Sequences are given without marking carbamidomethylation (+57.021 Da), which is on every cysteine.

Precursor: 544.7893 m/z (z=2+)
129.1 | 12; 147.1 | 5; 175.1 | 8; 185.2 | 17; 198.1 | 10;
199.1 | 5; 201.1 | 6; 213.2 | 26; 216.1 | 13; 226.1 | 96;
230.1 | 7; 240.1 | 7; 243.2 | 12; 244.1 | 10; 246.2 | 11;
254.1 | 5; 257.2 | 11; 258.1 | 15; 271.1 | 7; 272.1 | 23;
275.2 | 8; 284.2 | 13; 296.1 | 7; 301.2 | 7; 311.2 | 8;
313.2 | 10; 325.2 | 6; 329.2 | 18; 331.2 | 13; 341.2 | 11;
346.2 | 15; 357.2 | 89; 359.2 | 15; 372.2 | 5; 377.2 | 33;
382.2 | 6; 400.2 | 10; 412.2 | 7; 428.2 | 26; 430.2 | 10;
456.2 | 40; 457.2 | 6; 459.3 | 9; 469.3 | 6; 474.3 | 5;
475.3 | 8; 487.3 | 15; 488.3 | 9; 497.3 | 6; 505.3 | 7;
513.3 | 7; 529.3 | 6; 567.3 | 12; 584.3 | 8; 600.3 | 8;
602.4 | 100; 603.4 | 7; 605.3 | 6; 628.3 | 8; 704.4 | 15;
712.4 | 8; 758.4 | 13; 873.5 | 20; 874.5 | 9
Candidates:
1) SKDGVPQMVK, probability 0.99
PTMs: none; Calculated mass: 1087.5696 Da; Bond coverage: 7 of 9; From protein: Alcohol dehydrogenase 1 (LOC115566466, A0A671WN04); Location: 325-334; Measured neutral mass: 1087.564 Da
Peak assignments:
* 147.1 = y1
* 246.2 = y2
* 377.2 = y3
* 505.3 = y4
* 602.4 = y5
* 758.4 = y7
* 873.5 = y8
* 216.1 = b2
* 331.2 = b3
* 487.3 = b5
* 584.3 = b6
* 712.4 = b7
* 357.2 = b7++
* 129.1 = y1-H2O
* 359.2 = y3-H2O
* 198.1 = b2-H2O
* 313.2 = b3-H2O
* 469.3 = b5-H2O
* 567.3 = b6-NH3
* 459.3 = a5
* 603.4 = y5 isotope
* 874.5 = y8 isotope

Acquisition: Biological source: Sparus aurata. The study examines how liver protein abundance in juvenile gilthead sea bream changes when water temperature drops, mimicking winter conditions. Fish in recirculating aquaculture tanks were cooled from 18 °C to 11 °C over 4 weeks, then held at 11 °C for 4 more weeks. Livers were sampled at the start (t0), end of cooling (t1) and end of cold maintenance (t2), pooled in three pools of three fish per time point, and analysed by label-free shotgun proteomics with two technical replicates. Conditions of this sample: material: liver (pool of three fish); time: t2 (end of 4-week cold maintenance at 11 °C); medium: experimental feed formulation; setting: recirculating aquaculture system tanks; extract: urea/thiourea/CHAPS protein extract, filter-aided tryptic digest. Proteins were proteolysed with trypsin. Instrument used: Q-Tof Ultima. The fragment scans are low resolution (about ±0.5 m/z).